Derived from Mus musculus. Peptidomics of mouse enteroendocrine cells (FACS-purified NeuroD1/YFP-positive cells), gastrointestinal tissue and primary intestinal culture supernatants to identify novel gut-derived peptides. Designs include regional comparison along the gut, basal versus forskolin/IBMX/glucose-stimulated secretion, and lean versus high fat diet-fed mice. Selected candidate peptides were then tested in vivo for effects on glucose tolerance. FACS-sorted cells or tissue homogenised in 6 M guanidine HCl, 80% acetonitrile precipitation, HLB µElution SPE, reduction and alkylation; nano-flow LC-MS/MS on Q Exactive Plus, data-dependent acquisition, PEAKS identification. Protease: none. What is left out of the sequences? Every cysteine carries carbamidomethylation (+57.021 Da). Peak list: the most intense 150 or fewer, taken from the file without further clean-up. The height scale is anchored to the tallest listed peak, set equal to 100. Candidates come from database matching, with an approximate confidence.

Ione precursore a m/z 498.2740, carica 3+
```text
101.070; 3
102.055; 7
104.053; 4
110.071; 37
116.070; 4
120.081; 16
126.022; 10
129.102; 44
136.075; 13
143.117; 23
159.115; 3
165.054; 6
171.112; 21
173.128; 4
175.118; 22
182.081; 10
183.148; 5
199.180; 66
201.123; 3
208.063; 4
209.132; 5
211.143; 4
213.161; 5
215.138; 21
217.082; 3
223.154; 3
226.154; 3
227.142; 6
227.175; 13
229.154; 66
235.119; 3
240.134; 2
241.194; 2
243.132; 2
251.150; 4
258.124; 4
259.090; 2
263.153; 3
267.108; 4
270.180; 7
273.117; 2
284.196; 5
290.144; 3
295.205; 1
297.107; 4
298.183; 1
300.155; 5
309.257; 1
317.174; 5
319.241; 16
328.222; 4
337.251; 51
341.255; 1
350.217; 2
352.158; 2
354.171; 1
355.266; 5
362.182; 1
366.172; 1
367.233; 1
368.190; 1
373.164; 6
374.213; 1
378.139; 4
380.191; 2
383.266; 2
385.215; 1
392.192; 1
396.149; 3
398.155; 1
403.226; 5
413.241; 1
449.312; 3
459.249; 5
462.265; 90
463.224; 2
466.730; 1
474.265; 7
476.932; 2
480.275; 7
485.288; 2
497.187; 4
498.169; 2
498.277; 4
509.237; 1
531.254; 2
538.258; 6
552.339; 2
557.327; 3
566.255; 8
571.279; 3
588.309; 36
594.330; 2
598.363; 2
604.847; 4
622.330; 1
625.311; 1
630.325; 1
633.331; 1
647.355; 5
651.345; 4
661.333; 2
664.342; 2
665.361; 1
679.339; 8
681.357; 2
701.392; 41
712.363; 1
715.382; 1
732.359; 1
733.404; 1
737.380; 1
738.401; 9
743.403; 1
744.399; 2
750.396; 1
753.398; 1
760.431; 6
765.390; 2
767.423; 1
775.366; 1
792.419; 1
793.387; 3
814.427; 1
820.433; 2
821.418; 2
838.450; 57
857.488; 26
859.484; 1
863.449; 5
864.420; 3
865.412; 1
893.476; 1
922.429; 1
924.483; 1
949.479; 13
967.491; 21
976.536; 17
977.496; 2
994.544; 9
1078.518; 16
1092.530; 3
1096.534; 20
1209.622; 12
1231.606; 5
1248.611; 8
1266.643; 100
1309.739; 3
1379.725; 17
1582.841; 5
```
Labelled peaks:
175.118 y_1
290.144 y_2
403.226 y_3
474.265 y_4
588.309 y_5
701.392 y_6
838.450 y_7
967.491 y_8
1096.534 y_9
1209.622 y_10
1266.643 y_11
1379.725 y_12
227.175 b_2
284.196 b_3
792.419 b_7
273.117 y_2-NH3
385.215 y_3-H2O
571.279 y_5-NH3
820.433 y_7-H2O
821.418 y_7-NH3
949.479 y_8-H2O
1078.518 y_9-H2O
625.311 y_11-NH3++
681.357 y_12-H2O++
651.345 b_12-NH3++
199.180 a_2
498.277 p+++
143.117 int. IG-CO
171.112 int. IG
215.138 int. LE-CO
223.154 int. HL-CO
243.132 int. LE
251.150 int. HL
259.090 int. EE
267.108 int. EH
300.155 int. GLE
362.182 int. EHL-H2O
378.139 int. EEH-H2O
380.191 int. EHL
396.149 int. EEH
413.241 int. IGLE
509.237 int. LEEH
102.055 immonium E
110.071 immonium H
Likeliest peptide: LIGLEEHLNALDR (very high, 99%)
Modifications: none
Formula: C65H109N19O21
Calculated mass: 1491.8045 Da
Intensity explained: 49%
Bonds covered: 12 of 12
Precursor neutral mass: 1491.800 Da
Residues whose order the peaks leave open: none